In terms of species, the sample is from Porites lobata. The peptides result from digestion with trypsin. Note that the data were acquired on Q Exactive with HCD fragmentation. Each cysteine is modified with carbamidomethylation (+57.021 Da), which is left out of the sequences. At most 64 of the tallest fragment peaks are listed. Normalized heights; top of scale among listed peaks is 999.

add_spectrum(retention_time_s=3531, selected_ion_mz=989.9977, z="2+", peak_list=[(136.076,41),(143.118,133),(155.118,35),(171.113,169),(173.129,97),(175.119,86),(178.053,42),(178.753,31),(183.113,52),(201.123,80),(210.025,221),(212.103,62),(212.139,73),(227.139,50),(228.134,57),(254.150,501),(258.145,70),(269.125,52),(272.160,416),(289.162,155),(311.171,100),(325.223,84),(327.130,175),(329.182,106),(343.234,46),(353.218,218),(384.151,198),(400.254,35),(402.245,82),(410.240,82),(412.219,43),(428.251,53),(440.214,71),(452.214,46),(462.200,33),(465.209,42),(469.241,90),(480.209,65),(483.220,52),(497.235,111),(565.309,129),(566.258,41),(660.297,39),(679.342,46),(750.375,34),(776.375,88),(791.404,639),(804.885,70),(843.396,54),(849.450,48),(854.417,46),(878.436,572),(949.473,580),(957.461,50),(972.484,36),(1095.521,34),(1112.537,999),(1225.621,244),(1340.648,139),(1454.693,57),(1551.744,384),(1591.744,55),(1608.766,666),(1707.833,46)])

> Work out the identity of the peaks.
  1112.537 y9
  1608.766 y14
  791.404 y6
  949.473 y8
  878.436 y7
  254.150 b3-H2O
  272.160 b3
  1551.744 y13
  1225.621 y10
  353.218 b4-H2O
  384.151 internal GPND
  327.130 internal PND
  171.113 b2
  289.162 y2
  1340.648 y11
  143.118 a2
  565.309 y4
  173.129 internal VT-CO
  776.375 y13^2+
  175.119 y1
  402.245 y3
  410.240 b5-H2O
  201.123 internal VT
  440.214 internal PNDI
  804.885 y14^2+
  258.145 internal TVG
  212.103 internal PN
  228.134 internal IN
  1454.693 y12
  1591.744 y14-NH3
  428.251 b5
  183.113 internal VT-H2O
  269.125 internal GPN
  849.450 b9-H2O
  1707.833 y15
  854.417 y15^2+
  136.076 immonium Y
  400.254 a5

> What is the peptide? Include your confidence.
AVTVGPNDIYASPEYINR
Match confidence: confident

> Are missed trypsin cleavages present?
The peptide contains none.

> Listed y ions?
y1, y2, y3, y4, y6, y7, y8, y9, y10, y11, y12, y13, y14 and y15.

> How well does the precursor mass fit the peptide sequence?
Referenced to the computed m/z of 989.9971, the error is +0.6 ppm.

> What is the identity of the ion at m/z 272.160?
Ion: b3. m/z: 272.160. Corresponds to the first 3 residues (AVT), charge 1+.